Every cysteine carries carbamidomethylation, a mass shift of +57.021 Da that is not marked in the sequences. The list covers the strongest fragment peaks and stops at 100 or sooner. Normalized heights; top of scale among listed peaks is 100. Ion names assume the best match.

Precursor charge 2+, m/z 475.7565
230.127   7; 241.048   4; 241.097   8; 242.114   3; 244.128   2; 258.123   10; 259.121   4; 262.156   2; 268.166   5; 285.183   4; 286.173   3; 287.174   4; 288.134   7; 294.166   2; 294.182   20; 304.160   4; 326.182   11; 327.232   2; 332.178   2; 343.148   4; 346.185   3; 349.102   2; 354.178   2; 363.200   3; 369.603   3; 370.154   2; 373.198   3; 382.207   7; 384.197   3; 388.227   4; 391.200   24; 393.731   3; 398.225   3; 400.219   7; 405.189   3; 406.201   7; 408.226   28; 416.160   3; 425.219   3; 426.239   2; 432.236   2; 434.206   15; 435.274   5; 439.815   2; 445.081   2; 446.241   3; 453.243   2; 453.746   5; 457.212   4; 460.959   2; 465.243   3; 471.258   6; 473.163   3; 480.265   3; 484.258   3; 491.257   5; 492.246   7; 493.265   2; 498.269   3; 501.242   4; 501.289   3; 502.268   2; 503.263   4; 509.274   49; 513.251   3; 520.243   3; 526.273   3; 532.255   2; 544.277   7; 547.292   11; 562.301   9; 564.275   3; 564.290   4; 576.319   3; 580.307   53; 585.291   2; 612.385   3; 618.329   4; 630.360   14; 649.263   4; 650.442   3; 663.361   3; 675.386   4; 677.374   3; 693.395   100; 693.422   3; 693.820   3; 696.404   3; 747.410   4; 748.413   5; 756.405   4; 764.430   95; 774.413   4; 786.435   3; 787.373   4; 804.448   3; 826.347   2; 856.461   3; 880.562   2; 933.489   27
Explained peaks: y2 294.18, y3 408.23, y4 509.27, y5 580.31, y6 693.40, y7 764.43, b2 258.12, y3-NH3 391.20, y4-H2O 491.26, y4-NH3 492.25, y5-H2O 562.30, y6-H2O 675.39, y7-NH3 747.41, b7-NH3 787.37, a2 230.13, int(LATN) 400.22, int(ATNF) 434.21
Interpretation: WALATNFK
Confidence: high
Mods: none | Chemical formula: C46H67N11O11 | Calculated monoisotopic mass: 949.5022 Da | Precursor mass error: -3.9 ppm | Share of listed intensity explained: 57% | Backbone bonds with an ion: 6 of 7 | Stretches of unproven order: F7-K8

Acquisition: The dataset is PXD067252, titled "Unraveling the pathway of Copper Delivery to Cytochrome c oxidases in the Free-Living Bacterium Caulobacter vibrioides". organism=Caulobacter vibrioides NA1000. The sample: strain: NA1000; material: whole cells. Digestion enzyme: trypsin. MS instrument: timsTOF Pro.